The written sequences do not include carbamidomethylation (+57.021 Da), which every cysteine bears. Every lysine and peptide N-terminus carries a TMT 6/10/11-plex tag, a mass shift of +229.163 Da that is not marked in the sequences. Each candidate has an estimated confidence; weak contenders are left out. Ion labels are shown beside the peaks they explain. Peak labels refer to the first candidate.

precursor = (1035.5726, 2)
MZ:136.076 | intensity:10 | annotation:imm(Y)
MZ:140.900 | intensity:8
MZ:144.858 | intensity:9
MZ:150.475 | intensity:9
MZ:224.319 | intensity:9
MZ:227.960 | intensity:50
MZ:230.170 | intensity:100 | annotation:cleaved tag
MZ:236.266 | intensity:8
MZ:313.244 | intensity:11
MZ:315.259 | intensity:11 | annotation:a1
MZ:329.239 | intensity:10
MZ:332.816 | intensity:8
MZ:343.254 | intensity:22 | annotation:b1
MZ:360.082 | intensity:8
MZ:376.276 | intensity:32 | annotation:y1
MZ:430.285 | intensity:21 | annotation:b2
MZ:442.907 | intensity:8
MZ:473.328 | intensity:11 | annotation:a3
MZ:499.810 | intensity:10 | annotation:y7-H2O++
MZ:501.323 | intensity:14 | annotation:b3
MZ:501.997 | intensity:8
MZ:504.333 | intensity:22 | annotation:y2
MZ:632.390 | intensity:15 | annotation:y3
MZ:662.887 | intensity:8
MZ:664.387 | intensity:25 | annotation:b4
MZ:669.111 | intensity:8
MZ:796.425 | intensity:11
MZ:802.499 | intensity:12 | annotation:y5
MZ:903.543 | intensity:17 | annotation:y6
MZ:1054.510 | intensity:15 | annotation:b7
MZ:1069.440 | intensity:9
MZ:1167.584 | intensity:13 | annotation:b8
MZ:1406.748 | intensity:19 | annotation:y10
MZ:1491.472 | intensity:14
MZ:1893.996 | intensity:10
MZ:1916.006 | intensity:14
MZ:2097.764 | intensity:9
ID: LSAYCTELTGIQQK
Chance of being right: 0.99
Other possibilities: n/a
Elemental formula: C85[13C]8H154N20[15N]2O28S
Calculated monoisotopic mass: 2069.1233 Da
Share of listed intensity explained: 62%
Protein match: 3'-5' exonuclease Snipper (Snp, Q95RQ4)
Position in protein: 119-132
Species: Drosophila melanogaster
Order not fixed by the main ion series: C5-E7, G10-I11

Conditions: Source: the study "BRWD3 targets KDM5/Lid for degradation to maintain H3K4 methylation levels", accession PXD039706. The sample was obtained from Drosophila melanogaster. Conditions of this sample: material: embryos; time: 18-24 h after egg laying; extract: anti-HA immunoprecipitation; mixed conditions: BRWD3-HA IP and Oregon-R control IP, 3 replicates each. Enzyme used for proteolysis: trypsin. Fragmentation: HCD; instrument: Orbitrap Fusion.